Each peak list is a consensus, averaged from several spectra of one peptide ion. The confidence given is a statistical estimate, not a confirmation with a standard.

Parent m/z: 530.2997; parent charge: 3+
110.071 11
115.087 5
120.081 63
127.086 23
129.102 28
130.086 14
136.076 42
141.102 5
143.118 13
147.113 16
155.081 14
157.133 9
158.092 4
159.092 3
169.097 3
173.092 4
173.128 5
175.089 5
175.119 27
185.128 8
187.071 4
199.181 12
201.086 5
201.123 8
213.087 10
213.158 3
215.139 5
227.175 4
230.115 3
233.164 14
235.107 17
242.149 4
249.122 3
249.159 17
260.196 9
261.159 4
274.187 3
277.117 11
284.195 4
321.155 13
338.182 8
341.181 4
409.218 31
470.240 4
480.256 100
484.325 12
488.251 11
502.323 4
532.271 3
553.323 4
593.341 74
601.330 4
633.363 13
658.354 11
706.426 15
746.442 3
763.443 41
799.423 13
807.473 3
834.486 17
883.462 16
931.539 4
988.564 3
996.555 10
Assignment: PDKFIGPAGLLAAYR (99%)
PTMs: none; Elemental formula: C75H117N19O19; Calculated monoisotopic mass: 1587.8773 Da; Share of listed intensity explained: 73%; Order not fixed by the main ion series: P1-D2
Explained peaks: immonium F (120.081) | int(GP-CO) (127.086) | immonium Y (136.076) | int(PA-CO) (141.102) | int(GP) (155.081) | int(LA-CO) (157.133) | y1-NH3 (158.092) | int(PA) (169.097) | y1 (175.119) | int(LA) (185.128) | int(LL-CO) (199.181) | b2 (213.087) | int(LL) (227.175) | int(FI-CO) (233.164) | int(AY) (235.107) | int(AGL) (242.149) | int(FI) (261.159) | int(GLL) (284.195) | y2-NH3 (321.155) | y2 (338.182) | b3 (341.181) | y3 (409.218) | b4-H2O (470.240) | y4 (480.256) | b4 (488.251) | y5 (593.341) | b5 (601.330) | b6 (658.354) | y6 (706.426) | y7 (763.443) | y8 (834.486) | b9 (883.462) | y9 (931.539) | y10 (988.564) | b10 (996.555)

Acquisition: The sample derives from Escherichia coli. Ions fragmented via HCD.